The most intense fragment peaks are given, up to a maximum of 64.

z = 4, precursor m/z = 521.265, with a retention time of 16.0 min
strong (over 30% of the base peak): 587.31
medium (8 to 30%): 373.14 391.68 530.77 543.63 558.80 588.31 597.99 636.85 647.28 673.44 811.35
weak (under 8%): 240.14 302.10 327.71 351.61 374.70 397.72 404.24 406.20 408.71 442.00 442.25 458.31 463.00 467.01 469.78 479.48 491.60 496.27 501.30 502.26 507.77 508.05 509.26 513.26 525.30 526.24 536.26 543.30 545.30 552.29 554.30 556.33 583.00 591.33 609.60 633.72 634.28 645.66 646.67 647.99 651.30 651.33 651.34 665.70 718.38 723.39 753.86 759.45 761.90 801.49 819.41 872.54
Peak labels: 458.31 [y4], 673.44 [y6 +SK], 801.49 [y7 +Q], 872.54 [y8 +A], 501.30 [y9 2+ +E], 558.80 [y10 2+ +D], 587.31 [y11 2+ +G], 636.85 [y12 2+ +V], 718.38 [y13 2+ +Y], 761.90 [y14 2+ +S], 819.41 [y15 2+ +D], 647.28 [b6], 373.14 [int GDEA]
Best match: MGQKDSYVGDEAQSKRGIL
Reliability: high
Mods: none
Elemental formula: C87H144N26O31S
Calculated mass: 2081.0212 Da
Bond coverage: 11 of 18
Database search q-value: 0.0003
Measured neutral mass: 2081.031 Da
Residues the ladder does not order: M1-K4, S14-K15, R16-L19

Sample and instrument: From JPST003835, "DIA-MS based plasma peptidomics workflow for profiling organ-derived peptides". This one is from Mus musculus. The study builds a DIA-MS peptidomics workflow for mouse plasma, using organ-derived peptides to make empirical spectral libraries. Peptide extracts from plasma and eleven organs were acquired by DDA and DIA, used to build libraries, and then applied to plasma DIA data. Experimental condition: material: muscle; extract: endogenous peptide extract. Protease: none. Spectra were acquired on timsTOF HT.